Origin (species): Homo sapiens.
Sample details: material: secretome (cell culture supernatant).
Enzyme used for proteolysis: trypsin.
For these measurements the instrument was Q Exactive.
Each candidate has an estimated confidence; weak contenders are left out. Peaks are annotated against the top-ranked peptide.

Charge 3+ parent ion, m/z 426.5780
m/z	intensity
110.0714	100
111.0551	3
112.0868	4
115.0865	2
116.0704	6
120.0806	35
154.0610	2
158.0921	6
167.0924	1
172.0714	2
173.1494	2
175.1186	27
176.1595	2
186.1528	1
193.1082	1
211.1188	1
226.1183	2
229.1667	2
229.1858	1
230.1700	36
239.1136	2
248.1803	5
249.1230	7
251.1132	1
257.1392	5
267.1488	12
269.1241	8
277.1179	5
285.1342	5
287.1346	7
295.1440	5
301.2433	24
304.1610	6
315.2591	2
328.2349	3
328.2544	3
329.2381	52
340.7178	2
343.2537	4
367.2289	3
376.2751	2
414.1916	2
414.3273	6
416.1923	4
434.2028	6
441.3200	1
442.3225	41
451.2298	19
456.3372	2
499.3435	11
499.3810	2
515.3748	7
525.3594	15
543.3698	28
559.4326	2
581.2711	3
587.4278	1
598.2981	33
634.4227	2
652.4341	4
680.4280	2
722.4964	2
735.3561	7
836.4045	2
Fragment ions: y1 (175.1186), y2 (304.1610), y3 (451.2298), y3 2+ (226.1183), y4 (598.2981), y5 (735.3561), y6 (836.4045), b1 (329.2381), b2 (442.3225), b3 (543.3698), b4 (680.4280), b4 2+ (340.7178), y1-NH3 (158.0921), y2-NH3 (287.1346), y3-NH3 (434.2028), y4-NH3 (581.2711), b3-H2O (525.3594), a1 (301.2433), a2 (414.3273), a3 (515.3748), a4 (652.4341), TH-CO internal (211.1188), TH internal (239.1136), FE-CO internal (249.1230), HF-CO internal (257.1392), FF-CO internal (267.1488), FE internal (277.1179), HF internal (285.1342), FF internal (295.1440), immonium H (110.0714), immonium R-NH3 (112.0868), immonium F (120.0806), tag ion (230.1700)
Putative peptide: (tmt)-VLTHFFER (prob. 99%)
Mods: a TMT 6/10/11-plex tag on the N-terminus | Formula: C58[13C]4H93N14[15N]O14 | Calculated mass: 1276.7131 Da | Intensity explained: 86% | Bonds covered: 7 of 7 | Source protein: Xaa-Arg dipeptidase (PM20D2, Q8IYS1) | Protein positions: 61-68